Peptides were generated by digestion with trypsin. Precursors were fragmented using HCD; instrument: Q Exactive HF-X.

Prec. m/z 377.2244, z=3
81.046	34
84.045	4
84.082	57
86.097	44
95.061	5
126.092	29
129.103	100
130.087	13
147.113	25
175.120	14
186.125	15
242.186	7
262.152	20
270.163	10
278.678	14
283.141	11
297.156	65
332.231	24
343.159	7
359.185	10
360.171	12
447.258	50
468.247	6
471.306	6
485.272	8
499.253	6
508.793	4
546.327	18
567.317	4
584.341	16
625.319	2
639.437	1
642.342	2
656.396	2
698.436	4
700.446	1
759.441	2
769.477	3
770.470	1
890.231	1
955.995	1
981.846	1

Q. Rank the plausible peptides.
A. LKENVVDGKK
Chance of being right: 99%

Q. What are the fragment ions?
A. y1-18 129.103, Imm-K-17 84.082, y4 447.258, Imm-L/I 86.097, y1 147.113, y3 332.231, y5 546.327, b5 584.341, y1-17 130.087, b4 485.272, b2 242.186, b4-17 468.247, b5-17 567.317, y9^2 508.793, Imm-E-18 84.045, y7 759.441

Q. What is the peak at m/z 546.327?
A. m/z: 546.327 | Ion: y5 | Description: the last 5 residues (VDGKK), charge 1+

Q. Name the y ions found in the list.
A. y1, y3, y4, y5, y7 and y9.